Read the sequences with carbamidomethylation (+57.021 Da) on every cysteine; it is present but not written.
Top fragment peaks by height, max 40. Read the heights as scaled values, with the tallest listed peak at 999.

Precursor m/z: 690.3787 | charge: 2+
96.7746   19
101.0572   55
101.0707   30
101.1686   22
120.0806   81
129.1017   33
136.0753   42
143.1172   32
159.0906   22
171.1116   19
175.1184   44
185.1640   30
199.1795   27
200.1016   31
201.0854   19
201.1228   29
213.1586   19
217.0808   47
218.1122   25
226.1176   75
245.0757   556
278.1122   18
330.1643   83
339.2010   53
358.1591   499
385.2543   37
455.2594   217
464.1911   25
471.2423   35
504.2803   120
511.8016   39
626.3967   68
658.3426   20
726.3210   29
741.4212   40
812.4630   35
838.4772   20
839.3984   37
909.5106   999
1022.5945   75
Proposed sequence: DEIIPADQLPLR, 99%
Formula: C61H102N16O20; Calculated mass: 1378.7456 Da; Mass error: -2.0 ppm; Matched intensity: 77%; Backbone bonds with an ion: 8 of 11; Observed mass: 1378.743 Da
Fragment ions: 101.0707 imm Q | 175.1184 y1 | 217.0808 a2 | 245.0757 b2 | 330.1643 a3 | 339.2010 internal QLP | 358.1591 b3 | 385.2543 y3 | 455.2594 y8(2+) | 471.2423 b4 | 511.8016 y9(2+) | 626.3967 y5 | 741.4212 y6 | 812.4630 y7 | 909.5106 y8 | 1022.5945 y9

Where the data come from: The proteins underwent trypsin digestion. Spectra were acquired by HCD fragmentation; the instrument was Q Exactive.